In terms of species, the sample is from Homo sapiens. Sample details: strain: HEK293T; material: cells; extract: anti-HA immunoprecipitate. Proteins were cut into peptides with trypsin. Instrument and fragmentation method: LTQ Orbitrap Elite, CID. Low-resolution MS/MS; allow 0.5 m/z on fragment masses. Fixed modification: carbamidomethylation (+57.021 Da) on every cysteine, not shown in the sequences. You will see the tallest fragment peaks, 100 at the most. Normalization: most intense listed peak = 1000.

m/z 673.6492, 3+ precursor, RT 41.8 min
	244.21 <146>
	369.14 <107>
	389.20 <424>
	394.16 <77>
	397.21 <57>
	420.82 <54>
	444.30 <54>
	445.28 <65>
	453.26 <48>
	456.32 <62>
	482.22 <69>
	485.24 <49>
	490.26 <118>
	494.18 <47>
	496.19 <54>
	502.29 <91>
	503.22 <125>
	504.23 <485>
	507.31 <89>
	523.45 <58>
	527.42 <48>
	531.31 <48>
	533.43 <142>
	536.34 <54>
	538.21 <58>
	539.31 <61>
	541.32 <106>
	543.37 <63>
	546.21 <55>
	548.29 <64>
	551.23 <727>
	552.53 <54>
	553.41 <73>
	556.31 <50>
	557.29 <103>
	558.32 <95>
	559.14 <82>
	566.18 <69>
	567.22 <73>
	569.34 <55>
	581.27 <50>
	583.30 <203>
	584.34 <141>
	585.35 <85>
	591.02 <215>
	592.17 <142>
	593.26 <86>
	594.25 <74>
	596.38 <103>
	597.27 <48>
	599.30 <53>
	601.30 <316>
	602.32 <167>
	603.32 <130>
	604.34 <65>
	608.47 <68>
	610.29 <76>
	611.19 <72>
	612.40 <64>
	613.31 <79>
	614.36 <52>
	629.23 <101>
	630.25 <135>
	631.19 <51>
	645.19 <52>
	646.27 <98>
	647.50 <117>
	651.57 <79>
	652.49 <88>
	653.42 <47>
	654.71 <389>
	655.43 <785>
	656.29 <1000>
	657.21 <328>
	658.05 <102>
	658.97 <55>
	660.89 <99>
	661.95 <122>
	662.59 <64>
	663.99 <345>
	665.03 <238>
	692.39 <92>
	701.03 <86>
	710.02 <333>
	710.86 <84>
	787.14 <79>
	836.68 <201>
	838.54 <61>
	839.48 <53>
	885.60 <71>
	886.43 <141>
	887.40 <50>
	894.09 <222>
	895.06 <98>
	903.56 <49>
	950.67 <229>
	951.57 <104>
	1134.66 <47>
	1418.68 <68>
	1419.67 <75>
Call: NVSTGDVNVEM(ox)NAAPGVDLT 0.60
Observed mass: 2017.926 Da
Fragment assignments: 504.23 y5 | 601.30 y6 | 886.43 b9 | 1418.68 b14 | 710.02 b14²⁺ | 836.68 b17²⁺ | 894.09 b18²⁺ | 950.67 b19²⁺ | 583.30 y6-H2O | 556.31 b6-H2O | 557.29 b6-NH3 | 656.29 b7-NH3 | 701.03 b14-H2O²⁺ | 602.32 y6 M+1 | 657.21 b7-NH3 M+1 | 887.40 b9 M+1 | 1419.67 b14 M+1